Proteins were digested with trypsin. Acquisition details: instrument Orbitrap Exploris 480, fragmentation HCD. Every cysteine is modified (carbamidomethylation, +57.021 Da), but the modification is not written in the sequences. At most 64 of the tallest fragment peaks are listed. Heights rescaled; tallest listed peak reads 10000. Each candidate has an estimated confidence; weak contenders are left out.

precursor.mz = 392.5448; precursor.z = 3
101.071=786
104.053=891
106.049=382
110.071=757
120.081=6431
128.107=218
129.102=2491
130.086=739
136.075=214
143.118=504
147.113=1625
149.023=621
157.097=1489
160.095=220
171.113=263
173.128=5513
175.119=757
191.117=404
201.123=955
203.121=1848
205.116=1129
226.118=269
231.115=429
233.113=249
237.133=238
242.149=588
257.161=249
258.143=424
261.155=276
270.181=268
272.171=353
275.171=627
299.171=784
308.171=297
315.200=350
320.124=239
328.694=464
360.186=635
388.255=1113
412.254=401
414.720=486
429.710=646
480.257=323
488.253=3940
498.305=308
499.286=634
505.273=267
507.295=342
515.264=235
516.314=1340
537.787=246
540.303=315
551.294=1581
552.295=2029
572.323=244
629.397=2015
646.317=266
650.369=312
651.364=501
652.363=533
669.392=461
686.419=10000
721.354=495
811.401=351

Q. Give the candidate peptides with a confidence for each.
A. TVFGDVERPR, 99%

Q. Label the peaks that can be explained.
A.
120.08,Imm-F
173.13,a2
175.12,y1
201.12,b2
272.17,y2
320.12,int FGD
328.69,y5++
414.72,y7++
488.25,y8++
537.79,y9++
811.40,y7-NH3

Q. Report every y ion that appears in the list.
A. y1, y2, y5, y7, y8 and y9.